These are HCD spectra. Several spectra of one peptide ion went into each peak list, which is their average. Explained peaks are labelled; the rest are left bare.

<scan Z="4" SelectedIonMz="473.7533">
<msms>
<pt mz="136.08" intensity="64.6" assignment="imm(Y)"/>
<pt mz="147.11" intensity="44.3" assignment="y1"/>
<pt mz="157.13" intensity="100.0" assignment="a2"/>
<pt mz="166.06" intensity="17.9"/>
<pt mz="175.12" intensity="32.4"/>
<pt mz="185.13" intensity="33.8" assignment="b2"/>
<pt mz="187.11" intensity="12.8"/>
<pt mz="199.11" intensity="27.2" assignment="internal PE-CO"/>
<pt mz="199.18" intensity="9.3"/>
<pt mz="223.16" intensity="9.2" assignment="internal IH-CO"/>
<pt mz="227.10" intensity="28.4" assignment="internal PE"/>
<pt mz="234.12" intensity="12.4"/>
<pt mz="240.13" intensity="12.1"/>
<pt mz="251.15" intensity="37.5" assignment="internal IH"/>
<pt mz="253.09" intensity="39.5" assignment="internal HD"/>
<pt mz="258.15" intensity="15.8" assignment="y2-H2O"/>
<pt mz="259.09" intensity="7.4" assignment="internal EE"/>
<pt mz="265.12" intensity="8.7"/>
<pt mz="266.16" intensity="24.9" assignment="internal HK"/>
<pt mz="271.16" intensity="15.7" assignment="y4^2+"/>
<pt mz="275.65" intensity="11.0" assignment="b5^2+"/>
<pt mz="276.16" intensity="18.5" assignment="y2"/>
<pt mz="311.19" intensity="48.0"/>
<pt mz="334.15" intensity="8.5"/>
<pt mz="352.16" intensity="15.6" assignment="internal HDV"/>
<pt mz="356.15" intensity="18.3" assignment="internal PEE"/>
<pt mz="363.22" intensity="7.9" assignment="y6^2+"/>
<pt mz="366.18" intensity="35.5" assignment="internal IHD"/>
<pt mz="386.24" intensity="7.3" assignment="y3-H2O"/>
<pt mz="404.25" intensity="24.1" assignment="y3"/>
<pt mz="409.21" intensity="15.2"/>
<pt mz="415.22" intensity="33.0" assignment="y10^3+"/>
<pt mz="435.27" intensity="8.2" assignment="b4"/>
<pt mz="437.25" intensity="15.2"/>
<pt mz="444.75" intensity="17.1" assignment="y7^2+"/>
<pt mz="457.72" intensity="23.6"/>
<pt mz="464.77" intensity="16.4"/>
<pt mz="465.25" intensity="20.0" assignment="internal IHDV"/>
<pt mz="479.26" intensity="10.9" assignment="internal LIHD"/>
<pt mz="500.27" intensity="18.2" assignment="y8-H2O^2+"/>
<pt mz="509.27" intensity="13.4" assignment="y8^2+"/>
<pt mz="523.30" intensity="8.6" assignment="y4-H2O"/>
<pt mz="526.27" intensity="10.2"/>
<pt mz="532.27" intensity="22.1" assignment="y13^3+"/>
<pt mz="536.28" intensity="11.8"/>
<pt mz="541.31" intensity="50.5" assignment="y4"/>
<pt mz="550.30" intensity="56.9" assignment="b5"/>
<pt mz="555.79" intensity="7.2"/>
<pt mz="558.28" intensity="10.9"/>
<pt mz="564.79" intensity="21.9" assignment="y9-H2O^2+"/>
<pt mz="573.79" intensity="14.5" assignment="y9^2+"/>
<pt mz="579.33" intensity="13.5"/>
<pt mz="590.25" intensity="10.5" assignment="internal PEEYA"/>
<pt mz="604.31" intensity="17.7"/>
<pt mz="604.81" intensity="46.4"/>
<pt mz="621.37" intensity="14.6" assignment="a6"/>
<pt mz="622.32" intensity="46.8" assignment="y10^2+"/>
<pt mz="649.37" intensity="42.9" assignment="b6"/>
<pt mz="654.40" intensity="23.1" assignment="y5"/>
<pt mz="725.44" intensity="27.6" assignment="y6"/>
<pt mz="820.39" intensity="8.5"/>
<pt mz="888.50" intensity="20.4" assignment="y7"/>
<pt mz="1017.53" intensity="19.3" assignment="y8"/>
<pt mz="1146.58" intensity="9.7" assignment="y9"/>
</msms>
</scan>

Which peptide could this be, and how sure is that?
{"ALIHDVPEEYAIHKEK": 0.99}

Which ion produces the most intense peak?
The peak at m/z 157.13 is the ion a2, which here means the first 2 residues (AL), charge 1+, minus CO.

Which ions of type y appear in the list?
y1, y2, y3, y4, y5, y6, y7, y8, y9, y10 and y13.

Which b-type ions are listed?
b2, b4, b5 and b6.